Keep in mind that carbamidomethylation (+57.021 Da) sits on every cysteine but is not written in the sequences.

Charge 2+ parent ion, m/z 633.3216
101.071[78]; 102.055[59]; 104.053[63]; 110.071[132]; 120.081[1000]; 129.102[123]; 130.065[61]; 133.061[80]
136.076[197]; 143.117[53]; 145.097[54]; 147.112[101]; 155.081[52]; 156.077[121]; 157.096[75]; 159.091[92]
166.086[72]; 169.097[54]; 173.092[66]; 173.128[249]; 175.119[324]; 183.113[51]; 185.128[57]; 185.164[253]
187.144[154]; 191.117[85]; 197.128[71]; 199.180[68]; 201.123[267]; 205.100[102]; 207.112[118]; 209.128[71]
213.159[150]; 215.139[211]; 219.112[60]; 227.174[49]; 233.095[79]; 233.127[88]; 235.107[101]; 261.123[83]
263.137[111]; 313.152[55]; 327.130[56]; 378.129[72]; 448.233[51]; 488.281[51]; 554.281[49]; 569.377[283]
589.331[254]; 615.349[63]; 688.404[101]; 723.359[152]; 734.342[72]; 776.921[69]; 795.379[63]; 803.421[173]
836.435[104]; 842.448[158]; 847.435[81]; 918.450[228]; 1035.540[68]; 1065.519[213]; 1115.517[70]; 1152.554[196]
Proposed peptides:
1. ISFDDVTEIAR | 99%
Modifications: none; Monoisotopic mass: 1264.6299 Da; Precursor mass error: -1.0 ppm; Share of listed intensity explained: 40%; Bonds covered: 8 of 10; Peptide ends: one end was not made by the enzyme; Residues the ladder does not order: E8-A10
Annotated peaks: y1 +R (175.119), y4 +EIA (488.281), y5 +T (589.331), y6 +V (688.404), y7 +D (803.421), y8 +D (918.450), y9 +F (1065.519), y10 +S (1152.554), b2 +IS (201.123), b2-H2O (183.113), a2 (173.128), int FDD (378.129), immonium E (102.055), immonium F (120.081)

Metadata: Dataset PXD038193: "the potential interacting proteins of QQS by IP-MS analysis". Species: Arabidopsis thaliana. The study looks for proteins that interact with QQS in Arabidopsis anthers at flower stages 12-15. Anthers from plants overexpressing tagged QQS (35S:QQS-Flag or 35S:QQS-GFP) and from wild type were immunoprecipitated with anti-FLAG or anti-GFP and analysed by MS. Wild type serves as the background control for each tag. Sample details: material: anthers; time: flower stage 12-15; genotype: QQS overexpression (35S:QQS-GFP); extract: anti-GFP immunoprecipitation. Enzyme: trypsin. The spectra come from LTQ, and fragmentation was by HCD.